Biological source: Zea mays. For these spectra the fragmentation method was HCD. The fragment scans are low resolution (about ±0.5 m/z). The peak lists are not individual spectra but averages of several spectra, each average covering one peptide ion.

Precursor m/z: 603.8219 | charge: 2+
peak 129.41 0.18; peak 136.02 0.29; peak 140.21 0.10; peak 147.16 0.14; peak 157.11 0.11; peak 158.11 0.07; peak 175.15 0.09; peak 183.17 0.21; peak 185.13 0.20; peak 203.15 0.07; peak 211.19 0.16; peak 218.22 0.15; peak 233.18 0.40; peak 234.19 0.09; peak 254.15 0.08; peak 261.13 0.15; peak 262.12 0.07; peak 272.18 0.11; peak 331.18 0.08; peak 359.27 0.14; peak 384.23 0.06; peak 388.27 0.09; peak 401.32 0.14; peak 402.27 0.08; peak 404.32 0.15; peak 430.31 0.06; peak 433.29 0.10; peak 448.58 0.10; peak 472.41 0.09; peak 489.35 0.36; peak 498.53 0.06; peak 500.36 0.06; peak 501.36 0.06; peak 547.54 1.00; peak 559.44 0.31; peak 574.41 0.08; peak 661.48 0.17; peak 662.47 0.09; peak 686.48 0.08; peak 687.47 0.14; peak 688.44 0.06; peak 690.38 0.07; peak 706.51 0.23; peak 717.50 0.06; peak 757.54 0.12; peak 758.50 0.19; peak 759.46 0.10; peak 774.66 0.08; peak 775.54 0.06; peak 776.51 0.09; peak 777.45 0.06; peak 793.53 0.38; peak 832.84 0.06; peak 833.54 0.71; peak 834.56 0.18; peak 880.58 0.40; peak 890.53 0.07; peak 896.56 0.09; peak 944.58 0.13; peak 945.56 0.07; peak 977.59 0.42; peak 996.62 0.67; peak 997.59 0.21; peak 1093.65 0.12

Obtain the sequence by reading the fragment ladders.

The precursor appears at m/z 603.8219 with charge 2+; its neutral mass is 1205.629 Da.

y ions in order from the C-terminus, measured from water plus a proton (19.018):
y1 147.16: +128.14 = K/Q
y2 218.22: +71.06 = A
y(n) 404.32: +186.10 = a gap that fits W, or A + D, or E + G, or S + V (order open)
y(n) 574.41: +170.09 = a gap that fits A + V, or G + L/I (order open)
y(n) 661.48: +87.07 = S
y(n) 776.51: +115.03 = D
y(n) 833.54: +57.03 = G
y(n) 996.62: +163.08 = Y
y(n) 1093.65: +97.03 = P
From the last y ion to the whole peptide (MH+): 112.99 = L/I

From the N-terminus, the b series, with one proton (1.007) as its origin:
b2 211.19: +210.18 = a gap that fits L/I + P (order open)
b(n) 690.38: +479.19 = residues not identified by this step
b(n) 890.53: +200.15 = a gap that fits A + E, or C + P, or L/I + S, or T + V (order open)
Subtract the last b ion from the whole peptide (MH+, less water): 298.10 = residues not identified by this step

b 690.38 plus y 574.41 differs from the neutral mass plus two protons by 57.15 = G
b 690.38 plus y 404.32 differs from the neutral mass plus two protons by 112.94 = L/I
b 890.53 plus y 404.32 differs from the neutral mass plus two protons by 87.21 = S
b 890.53 plus y 218.22 differs from the neutral mass plus two protons by 98.89 = V

The matching sequence is LPYGDSGISVAK, which has a calculated mass of 1205.629 Da. These steps cannot tell L from I or K from Q.

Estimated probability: 0.99
Ion assignments: 147.16: y1, 218.22: y2, 404.32: y4, 574.41: y6, 661.48: y7, 331.18: y7++, 776.51: y8, 833.54: y9, 996.62: y10, 1093.65: y11, 547.54: y11++, 211.19: b2, 690.38: b7, 890.53: b9, 500.36: y5-NH3, 758.50: y8-H2O, 183.17: a2, 136.02: immonium Y, 662.47: y7 isotope, 777.45: y8 isotope, 834.56: y9 isotope, 997.59: y10 isotope